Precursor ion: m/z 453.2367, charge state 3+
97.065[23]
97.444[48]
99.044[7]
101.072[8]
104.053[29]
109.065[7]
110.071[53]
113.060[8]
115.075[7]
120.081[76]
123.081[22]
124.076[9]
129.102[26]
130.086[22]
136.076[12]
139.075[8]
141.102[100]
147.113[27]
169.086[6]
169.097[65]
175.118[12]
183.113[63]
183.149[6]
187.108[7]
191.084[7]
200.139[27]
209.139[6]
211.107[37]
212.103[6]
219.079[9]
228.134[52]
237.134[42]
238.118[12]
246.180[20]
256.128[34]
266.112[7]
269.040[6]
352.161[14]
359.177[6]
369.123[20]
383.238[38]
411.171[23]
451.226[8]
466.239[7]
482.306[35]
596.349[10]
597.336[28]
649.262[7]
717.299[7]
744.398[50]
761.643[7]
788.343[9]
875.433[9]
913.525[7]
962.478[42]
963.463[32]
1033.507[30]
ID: INPASMFDVHVK
Conf.: 99%
Competing matches: none
Mods: none; Chemical formula: C61H96N16O17S; Monoisotopic mass: 1356.6860 Da; Mass error: +1.7 ppm; Backbone bonds with an ion: 10 of 11; Organism: Mus musculus
Identified fragments: 104.053 (immonium M), 110.071 (immonium H), 120.081 (immonium F), 129.102 (y(1)-18), 130.086 (y(1)-17), 141.102 (PA-28 internal), 147.113 (y(1)), 169.097 (PA internal), 191.084 (SM-28 internal), 200.139 (a(2)), 209.139 (VH-28 internal), 211.107 (b(2)-17), 212.103 (NP internal), 219.079 (SM internal), 228.134 (b(2)), 237.134 (VH internal), 238.118 (PAS-18 internal), 246.180 (y(2)), 256.128 (PAS internal), 352.161 (DVH internal), 383.238 (y(3)), 451.226 (DVHV internal), 482.306 (y(4)), 597.336 (y(5)), 649.262 (PASMFD internal), 744.398 (y(6)), 875.433 (y(7)), 962.478 (y(8)), 1033.507 (y(9))

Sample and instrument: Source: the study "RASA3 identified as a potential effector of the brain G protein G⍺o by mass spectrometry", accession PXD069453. This one is from Mus musculus. Cleavage enzyme: trypsin. Precursors were fragmented using HCD; instrument: Q Exactive Plus.